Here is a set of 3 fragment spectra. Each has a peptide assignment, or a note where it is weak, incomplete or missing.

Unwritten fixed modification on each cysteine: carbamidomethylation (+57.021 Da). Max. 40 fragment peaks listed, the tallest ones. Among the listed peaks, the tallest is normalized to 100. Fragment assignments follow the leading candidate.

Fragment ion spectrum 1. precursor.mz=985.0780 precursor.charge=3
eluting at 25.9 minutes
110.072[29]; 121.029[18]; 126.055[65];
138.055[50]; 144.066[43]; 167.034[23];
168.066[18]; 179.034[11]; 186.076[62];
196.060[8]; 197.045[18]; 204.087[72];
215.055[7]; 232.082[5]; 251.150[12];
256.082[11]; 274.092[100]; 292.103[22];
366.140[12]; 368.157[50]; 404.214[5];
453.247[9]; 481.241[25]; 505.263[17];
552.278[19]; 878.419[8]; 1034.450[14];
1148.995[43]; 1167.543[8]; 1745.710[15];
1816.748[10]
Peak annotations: none made
Match: none found

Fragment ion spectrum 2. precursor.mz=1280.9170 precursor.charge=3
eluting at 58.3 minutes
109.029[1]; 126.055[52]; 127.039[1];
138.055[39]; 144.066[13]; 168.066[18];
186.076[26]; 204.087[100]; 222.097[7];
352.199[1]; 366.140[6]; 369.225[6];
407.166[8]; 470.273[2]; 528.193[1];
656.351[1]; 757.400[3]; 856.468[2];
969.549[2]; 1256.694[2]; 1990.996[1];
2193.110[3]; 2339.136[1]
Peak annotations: none made
Match: unassigned

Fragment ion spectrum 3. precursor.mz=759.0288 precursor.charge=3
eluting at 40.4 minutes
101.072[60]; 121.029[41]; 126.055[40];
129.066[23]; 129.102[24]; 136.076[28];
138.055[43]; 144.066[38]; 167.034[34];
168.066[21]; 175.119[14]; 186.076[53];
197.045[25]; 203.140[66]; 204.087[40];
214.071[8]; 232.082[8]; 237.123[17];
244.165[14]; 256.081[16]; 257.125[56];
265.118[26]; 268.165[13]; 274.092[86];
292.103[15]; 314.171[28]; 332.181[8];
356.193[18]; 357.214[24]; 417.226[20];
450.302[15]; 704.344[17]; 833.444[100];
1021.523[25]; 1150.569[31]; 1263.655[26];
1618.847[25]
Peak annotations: 101.072 [a2], 129.066 [b2], 138.055 [HexNAc fragment], 144.066 [HexNAc fragment], 168.066 [HexNAc-2H2O], 175.119 [y1], 186.076 [HexNAc-H2O], 204.087 [HexNAc], 257.125 [b3], 274.092 [NeuAc-H2O], 292.103 [NeuAc], 356.193 [b4], 417.226 [y7(2+)], 833.444 [y7], 1021.523 [y9], 1150.569 [y10], 1263.655 [y11], 1618.847 [Y0]
Match: GAQVLESTPPPHVMR plus O-linked sugar of composition HexNAc1Hex1NeuAc1 (+656.228 Da), site not determined
Confidence: probable, 90%

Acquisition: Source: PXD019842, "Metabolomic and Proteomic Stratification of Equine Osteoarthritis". In terms of species, the sample is from Equus caballus. The protein sample was treated with trypsin for digestion. The experiment used Q Exactive as its mass spectrometer.